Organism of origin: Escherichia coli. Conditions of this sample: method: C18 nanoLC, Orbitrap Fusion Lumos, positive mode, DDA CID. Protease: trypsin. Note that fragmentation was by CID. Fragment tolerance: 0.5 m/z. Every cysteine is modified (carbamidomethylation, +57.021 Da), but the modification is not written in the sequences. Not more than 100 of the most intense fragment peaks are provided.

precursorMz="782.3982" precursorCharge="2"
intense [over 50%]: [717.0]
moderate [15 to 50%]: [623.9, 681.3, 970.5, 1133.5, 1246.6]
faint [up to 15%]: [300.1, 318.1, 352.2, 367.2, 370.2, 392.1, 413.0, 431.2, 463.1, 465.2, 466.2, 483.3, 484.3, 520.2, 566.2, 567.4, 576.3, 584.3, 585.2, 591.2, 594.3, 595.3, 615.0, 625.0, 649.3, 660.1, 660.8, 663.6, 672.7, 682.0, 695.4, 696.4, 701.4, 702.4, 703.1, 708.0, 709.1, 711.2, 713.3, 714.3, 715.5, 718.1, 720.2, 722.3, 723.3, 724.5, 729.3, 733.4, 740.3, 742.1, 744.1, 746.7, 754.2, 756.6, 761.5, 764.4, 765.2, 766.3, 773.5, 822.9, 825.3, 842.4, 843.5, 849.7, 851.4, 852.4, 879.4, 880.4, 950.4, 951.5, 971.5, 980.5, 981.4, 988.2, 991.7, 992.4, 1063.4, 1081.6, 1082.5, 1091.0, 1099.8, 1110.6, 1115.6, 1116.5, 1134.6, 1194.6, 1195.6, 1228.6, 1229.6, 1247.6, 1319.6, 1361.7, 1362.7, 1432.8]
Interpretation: QQILTEEQYLDAL
Conf.: 0.99
Formula: C69H110N16O25
Precursor error: -0.6 ppm
Share of listed intensity explained: 45%
Bond coverage: 9 of 12
Protein match: DNA-directed RNA polymerase subunit beta' (rpoC, P0A8T8)
Position in protein: 157-169
Order not shown by the fragments: Q1-I3, A12-L13
Peak identities:
300.1 → y3-H2O
318.1 → y3
370.2 → b3
431.2 → y4
483.3 → b4
484.3 → b4 M+1
567.4 → b5-NH3
584.3 → b5
585.2 → b5 M+1
594.3 → y5
595.3 → y5 M+1
713.3 → b6
714.3 → b6 M+1
722.3 → y6
723.3 → y6 M+1
773.5 → precursor-H2O++
842.4 → b7
843.5 → b7 M+1
851.4 → y7
852.4 → y7 M+1
970.5 → b8
971.5 → b8 M+1
980.5 → y8
981.4 → y8 M+1
1081.6 → y9
1082.5 → y9 M+1
1116.5 → b9-NH3
1133.5 → b9
1134.6 → b9 M+1
1194.6 → y10
1195.6 → y10 M+1
1228.6 → b10-H2O
1246.6 → b10
1247.6 → b10 M+1
1361.7 → b11
1362.7 → b11 M+1